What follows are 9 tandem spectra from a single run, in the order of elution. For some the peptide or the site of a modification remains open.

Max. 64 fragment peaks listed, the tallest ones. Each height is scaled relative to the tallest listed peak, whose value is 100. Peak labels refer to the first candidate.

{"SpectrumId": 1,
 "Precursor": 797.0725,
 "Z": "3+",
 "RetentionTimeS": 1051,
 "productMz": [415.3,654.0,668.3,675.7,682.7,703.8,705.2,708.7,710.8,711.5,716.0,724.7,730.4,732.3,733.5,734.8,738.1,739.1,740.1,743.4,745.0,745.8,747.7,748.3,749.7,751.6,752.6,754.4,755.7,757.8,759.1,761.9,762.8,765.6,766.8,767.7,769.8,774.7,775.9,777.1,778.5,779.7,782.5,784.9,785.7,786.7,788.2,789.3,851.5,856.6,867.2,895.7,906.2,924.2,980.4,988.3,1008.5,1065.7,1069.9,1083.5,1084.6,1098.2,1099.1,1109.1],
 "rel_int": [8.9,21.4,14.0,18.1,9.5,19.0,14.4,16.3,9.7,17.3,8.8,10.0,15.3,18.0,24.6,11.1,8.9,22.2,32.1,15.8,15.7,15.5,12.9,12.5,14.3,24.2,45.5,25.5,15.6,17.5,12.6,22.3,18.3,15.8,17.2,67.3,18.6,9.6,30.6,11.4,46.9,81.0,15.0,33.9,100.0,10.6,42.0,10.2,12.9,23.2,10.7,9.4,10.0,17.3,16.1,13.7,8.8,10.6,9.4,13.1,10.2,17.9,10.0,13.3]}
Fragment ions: none made
Top candidate: no reliable match
Neutral mass: 2388.196 Da

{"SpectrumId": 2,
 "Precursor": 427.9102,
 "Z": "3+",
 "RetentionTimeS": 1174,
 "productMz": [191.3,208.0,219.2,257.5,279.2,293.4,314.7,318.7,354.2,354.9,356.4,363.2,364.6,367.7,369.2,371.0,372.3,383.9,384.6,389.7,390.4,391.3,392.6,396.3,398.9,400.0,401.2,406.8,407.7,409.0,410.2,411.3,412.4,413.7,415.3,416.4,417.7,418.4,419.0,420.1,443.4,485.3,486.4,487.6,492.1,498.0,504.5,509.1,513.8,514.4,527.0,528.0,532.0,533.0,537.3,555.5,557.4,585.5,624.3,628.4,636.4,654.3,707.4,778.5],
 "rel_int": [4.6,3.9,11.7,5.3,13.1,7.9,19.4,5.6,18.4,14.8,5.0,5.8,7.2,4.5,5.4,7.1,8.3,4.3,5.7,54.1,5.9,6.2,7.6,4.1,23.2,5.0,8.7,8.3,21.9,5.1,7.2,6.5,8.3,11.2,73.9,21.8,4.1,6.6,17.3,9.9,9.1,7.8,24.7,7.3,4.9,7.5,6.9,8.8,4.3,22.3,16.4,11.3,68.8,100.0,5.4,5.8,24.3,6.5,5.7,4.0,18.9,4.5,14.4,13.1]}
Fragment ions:
415.3	y3 +PK[+43.0058]K
486.4	y4 +A
557.4	y5 +A
279.2	y5++
628.4	y6 +A
314.7	y6++
654.3	b6
398.9	b8++ +AA
369.2	b3-H2O
537.3	b5-H2O
707.4	b7-H2O
354.2	b7-H2O++
778.5	b8-H2O
389.7	b8-H2O++
416.4	y3 13C
487.6	y4 13C
Top candidate: EEKPAVAAAPK[+43.0058]K (85%)
Mods: carbamylation on K11; Neutral mass: 1280.709 Da; Order not shown by the fragments: E1-V6, P10-K12

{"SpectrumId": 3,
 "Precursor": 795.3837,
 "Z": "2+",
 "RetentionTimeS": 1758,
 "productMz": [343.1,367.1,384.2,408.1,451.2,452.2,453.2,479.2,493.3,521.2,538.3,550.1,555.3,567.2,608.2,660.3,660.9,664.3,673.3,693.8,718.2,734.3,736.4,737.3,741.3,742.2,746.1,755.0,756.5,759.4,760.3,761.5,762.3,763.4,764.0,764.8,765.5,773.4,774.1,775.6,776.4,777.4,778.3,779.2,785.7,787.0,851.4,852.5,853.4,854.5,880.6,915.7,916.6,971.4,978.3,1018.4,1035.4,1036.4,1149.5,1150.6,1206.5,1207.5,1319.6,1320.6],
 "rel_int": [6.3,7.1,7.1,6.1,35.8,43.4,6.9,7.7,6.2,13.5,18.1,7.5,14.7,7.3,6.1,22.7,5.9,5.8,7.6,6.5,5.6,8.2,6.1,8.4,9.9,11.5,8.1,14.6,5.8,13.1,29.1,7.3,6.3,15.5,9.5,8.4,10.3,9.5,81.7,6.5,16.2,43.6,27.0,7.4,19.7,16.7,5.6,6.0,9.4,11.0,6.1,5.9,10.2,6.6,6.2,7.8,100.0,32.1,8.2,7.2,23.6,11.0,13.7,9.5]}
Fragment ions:
479.2	y4
608.2	y5 +E
737.3	y6 +E
851.4	y7 +N
1035.4	y9 +PS
1149.5	y10 +N
1206.5	y11 +G
1319.6	y12 +L
660.3	y12++
384.2	b3 +[+43.0058]-KVL
555.3	b5 +GN
853.4	b8 +PSN
1018.4	y9-NH3
367.1	b3-NH3
538.3	b5-NH3
1036.4	y9 13C
1150.6	y10 13C
1207.5	y11 13C
1320.6	y12 13C
Top candidate: [+43.0058]-KVLGNPSNEEM[+15.9949]NAK (50%); alternatively K[+43.0058]VLGNPSNEEM[+15.9949]NAK (35%)
Neutral mass: 1588.753 Da

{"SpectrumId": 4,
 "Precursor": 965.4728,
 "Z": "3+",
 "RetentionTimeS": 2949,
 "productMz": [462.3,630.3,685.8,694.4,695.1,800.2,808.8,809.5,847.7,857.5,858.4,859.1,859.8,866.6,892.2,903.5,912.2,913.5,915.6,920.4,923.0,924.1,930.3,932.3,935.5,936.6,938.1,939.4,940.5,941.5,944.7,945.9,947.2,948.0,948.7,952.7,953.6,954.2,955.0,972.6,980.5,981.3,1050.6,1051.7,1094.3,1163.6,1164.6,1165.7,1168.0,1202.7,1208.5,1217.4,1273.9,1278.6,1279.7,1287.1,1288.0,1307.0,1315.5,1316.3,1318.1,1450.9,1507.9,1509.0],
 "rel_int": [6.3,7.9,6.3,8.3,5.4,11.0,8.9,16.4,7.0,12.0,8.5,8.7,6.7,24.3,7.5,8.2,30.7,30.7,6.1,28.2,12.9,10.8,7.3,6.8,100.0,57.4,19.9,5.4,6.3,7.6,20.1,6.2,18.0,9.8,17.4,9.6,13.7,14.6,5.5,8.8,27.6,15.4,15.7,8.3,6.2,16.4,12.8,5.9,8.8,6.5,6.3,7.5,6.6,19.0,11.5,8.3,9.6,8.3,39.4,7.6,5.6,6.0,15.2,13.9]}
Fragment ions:
462.3	y4
935.5	y8
1050.6	y9 +D
1163.6	y10 +L
1278.6	y11 +D
1315.5	y23++
903.5	b7
630.3	b10++ +ENL
694.4	b11++ +K
808.8	b14++ +GGD
866.6	b15++ +D
980.5	b17++ +LD
1168.0	b20++ +PNY
1217.4	b21++ +V
1273.9	b22++ +L
857.5	b15-H2O++
923.0	b16++ or y17-H2O++
936.6	y8 13C
1051.7	y9 13C
1164.6	y10 13C
1279.7	y11 13C
Top candidate: HKTDLNH[+57.0215]ENLKGGDDLDPNYVLSSR (20%); alternatively HKTD[+57.0215]LNHENLKGGDDLDPNYVLSSR (15%); alternatively HKTDLNHENLK[+57.0215]GGDDLDPNYVLSSR (10%); alternatively H[+57.0215]KTDLNHENLKGGDDLDPNYVLSSR (5%)
Neutral mass: 2893.397 Da

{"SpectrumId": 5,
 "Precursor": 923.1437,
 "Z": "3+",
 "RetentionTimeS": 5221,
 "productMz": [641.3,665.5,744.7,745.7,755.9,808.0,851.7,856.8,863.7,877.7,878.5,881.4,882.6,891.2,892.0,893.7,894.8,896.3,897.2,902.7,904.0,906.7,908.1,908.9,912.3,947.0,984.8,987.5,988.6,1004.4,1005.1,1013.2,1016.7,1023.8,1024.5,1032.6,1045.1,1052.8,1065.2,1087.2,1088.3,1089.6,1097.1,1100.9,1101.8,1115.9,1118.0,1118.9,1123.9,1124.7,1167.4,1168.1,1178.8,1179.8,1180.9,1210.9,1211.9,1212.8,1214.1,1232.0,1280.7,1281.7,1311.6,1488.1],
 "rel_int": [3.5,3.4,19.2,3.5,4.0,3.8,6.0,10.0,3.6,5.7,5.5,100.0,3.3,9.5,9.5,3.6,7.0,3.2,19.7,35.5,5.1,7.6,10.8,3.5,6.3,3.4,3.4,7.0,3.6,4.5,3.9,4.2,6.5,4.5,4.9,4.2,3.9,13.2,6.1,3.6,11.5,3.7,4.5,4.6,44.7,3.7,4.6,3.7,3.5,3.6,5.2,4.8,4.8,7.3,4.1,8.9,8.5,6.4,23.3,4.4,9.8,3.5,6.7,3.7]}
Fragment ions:
665.5	y6
1178.8	y10
744.7	y13++ +PLV
891.2	y16++ +PPV
1088.3	y19++ +E[+21.9819]NE
1123.9	y20++ +A
1167.4	y21++ +S
1210.9	y22++ +S
856.8	y23+++ +F
987.5	b9
1280.7	b12 +PPV
881.4	b17++
988.6	b9 13C
1281.7	b12 13C
Top candidate: SLFSSAENEPPVPLVGNWRPPQPVK with a sodium ion in place of a proton (+21.982 Da) (unlocalised) (90%)
Neutral mass: 2766.409 Da

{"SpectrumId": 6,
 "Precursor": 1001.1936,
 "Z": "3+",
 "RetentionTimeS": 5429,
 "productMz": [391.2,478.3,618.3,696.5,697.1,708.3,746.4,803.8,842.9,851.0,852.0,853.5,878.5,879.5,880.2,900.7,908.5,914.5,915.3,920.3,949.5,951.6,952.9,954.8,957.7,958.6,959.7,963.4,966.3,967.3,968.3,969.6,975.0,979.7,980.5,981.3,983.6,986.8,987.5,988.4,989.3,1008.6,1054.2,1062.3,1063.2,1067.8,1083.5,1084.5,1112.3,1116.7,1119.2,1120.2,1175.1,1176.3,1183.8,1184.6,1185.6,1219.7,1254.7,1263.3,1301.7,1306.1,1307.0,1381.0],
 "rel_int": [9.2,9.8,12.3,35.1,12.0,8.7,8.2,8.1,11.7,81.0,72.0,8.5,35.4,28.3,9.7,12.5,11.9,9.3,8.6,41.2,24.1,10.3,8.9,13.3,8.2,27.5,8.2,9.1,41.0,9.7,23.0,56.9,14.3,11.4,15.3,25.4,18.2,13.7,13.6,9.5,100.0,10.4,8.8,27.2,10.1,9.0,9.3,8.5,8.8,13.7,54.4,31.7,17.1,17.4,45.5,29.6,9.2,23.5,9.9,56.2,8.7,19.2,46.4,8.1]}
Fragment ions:
878.5	y8
696.5	y12++
851.0	y15++ +PLV
900.7	y16++ +V
949.5	y17++ +P
1119.2	y20++ +NEP
1183.8	y21++ +E
1306.1	y24++ +SSA
920.3	y25+++ +F
391.2	b3 +[+43.0058]-SLF
478.3	b4 +S
1008.6	b9
1301.7	b12 +PPV
618.3	b6-H2O
980.5	a9
746.4	y13++ or y20+++
1062.3	y19++ or b19++
Top candidate: [+43.0058]-SLFSSAENEPPVPLVGNWRPPQPVKGR (40%)
Neutral mass: 3000.559 Da

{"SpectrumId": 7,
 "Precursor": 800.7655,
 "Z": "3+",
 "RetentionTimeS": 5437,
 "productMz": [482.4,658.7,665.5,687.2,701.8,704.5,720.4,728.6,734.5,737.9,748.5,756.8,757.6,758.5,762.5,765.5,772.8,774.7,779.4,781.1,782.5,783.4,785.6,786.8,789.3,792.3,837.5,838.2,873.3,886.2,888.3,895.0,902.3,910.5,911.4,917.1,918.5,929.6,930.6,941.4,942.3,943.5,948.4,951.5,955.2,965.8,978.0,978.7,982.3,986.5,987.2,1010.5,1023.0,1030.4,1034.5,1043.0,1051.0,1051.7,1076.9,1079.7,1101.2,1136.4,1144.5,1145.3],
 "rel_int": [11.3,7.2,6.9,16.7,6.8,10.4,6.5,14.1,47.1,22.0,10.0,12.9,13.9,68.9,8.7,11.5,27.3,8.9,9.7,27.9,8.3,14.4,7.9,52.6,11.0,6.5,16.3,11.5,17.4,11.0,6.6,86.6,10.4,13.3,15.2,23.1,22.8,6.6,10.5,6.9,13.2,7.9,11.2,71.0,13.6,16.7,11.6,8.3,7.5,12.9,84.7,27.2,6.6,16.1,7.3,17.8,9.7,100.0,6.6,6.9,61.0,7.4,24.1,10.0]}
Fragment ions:
911.4	y7
687.2	y11++
951.5	y16++
986.5	y17++ +A
1051.0	y18++ +E
734.5	y19+++ +V
482.4	b5-H2O
910.5	b9-NH3
837.5	y14++ or y6-NH3
Top candidate: LSVEALNSLTGEFKGK[+43.0058]YYPLK (50%); alternatively LSVEALNSLTGEFK[+43.0058]GKYYPLK (20%)
Neutral mass: 2399.275 Da

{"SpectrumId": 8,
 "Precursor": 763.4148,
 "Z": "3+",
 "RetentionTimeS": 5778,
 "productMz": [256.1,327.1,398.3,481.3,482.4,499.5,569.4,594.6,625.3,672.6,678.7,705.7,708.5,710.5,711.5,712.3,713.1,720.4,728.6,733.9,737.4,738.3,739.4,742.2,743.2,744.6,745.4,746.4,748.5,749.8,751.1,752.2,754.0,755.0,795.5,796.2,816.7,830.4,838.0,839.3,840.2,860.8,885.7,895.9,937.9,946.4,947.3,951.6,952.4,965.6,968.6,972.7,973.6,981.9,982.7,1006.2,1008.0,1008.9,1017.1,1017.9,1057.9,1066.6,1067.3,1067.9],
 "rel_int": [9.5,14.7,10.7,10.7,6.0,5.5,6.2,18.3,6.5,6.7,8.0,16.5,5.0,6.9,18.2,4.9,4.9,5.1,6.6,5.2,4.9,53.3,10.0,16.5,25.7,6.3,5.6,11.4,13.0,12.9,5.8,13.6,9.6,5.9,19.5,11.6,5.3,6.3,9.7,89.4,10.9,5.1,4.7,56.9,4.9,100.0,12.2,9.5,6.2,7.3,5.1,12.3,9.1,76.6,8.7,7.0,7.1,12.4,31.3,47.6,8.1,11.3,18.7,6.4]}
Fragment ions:
738.3	y12++
795.5	y13++ +D
839.3	y14++ +S
895.9	y15++ +L
946.4	y16++ +T
981.9	y17++ +A
1017.1	y18++ +A
1066.6	y19++ +V
711.5	y19+++
256.1	b2 +[+43.0058]-IV
327.1	b3 +A
398.3	b4 +A
972.7	y17-H2O++
481.3	b5-H2O
Top candidate: [+43.0058]-IVAATLSDPELFKEWKGNVK (80%)
Neutral mass: 2287.223 Da

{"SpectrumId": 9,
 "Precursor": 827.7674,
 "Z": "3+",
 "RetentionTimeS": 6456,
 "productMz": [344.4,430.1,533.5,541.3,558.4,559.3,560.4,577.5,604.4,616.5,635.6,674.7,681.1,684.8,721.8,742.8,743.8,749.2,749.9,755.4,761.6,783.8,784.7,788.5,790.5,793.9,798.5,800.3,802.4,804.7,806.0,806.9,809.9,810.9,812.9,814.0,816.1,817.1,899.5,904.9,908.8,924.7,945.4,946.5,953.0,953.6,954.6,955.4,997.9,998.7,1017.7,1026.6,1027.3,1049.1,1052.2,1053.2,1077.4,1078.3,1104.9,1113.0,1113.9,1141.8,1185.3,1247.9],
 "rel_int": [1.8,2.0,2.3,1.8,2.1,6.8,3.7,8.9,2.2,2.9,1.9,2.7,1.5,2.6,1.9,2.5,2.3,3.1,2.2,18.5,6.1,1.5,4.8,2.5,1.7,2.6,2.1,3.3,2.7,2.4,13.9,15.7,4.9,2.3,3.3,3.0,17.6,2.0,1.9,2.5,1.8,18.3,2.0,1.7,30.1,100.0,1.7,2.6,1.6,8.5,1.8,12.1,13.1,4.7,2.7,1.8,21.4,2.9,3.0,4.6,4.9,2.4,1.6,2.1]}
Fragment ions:
953.0	y17++
1026.6	y18++ +F
1077.4	y19++ +T
577.5	b5
788.5	b7 +PN
924.7	b17++
559.3	b5-H2O
Top candidate: LSQTFPNADFAEITKLATD[+57.0215]LTK (25%); alternatively LSQTFPNADFAEITK[+57.0215]LATDLTK (5%)
Neutral mass: 2480.280 Da

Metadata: Material from Mus musculus was analysed. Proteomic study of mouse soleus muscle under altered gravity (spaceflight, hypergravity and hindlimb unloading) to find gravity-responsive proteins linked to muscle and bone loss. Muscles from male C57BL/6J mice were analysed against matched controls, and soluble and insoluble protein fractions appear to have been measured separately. Soleus muscle proteins, apparently split into soluble and insoluble fractions, tryptic digestion, LC-MS/MS data-dependent acquisition on LTQ Orbitrap Elite; Mascot search against UniProt, 1% FDR; label-free quantification in Progenesis. Recorded for this sample: strain: C57BL/6J; material: soleus muscle; treatment: hypergravity. The peptides come from proteins digested with trypsin. Acquisition was done on LTQ Orbitrap Elite. Low-resolution MS/MS; allow 0.5 m/z on fragment masses.